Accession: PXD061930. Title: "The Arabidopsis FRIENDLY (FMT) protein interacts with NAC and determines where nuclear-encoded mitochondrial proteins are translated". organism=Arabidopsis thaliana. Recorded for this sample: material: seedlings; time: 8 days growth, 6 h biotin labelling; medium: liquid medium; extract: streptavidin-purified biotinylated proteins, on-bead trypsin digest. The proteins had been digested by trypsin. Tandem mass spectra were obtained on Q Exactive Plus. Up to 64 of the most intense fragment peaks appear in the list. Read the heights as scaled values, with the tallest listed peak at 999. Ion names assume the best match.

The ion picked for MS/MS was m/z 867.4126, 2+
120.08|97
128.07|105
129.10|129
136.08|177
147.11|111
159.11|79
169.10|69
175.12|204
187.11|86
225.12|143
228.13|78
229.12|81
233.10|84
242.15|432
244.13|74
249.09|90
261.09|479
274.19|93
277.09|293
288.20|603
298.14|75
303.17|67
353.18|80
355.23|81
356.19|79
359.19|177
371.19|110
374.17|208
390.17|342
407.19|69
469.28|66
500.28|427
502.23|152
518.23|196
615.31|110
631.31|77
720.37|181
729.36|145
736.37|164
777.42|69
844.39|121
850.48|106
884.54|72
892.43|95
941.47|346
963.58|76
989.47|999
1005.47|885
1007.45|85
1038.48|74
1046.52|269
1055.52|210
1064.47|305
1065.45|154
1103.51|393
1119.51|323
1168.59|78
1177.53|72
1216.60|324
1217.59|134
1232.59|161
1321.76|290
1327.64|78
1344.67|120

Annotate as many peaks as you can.
175.12: y1
288.20: y2
720.37: y6
892.43: y8
989.47: y9
1103.51: y10
1216.60: y11
1344.67: y12
277.09: b2
390.17: b3
518.23: b4
631.31: b5
1327.64: y12-NH3
249.09: a2
353.18: int(ELQ-H2O)
355.23: int(LQL)
356.19: int(QLN)
371.19: int(ELQ)
469.28: int(LQLN)

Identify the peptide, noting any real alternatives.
{"M(ox)ELQLNPGDSVMDIR": 0.99}

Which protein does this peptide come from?
Clustered mitochondria protein (FMT, F4J5S1), residues 120 to 134 (shared; other genes: 4).

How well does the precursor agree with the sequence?
The mass error is -1.0 ppm, as the calculated m/z is 867.4135.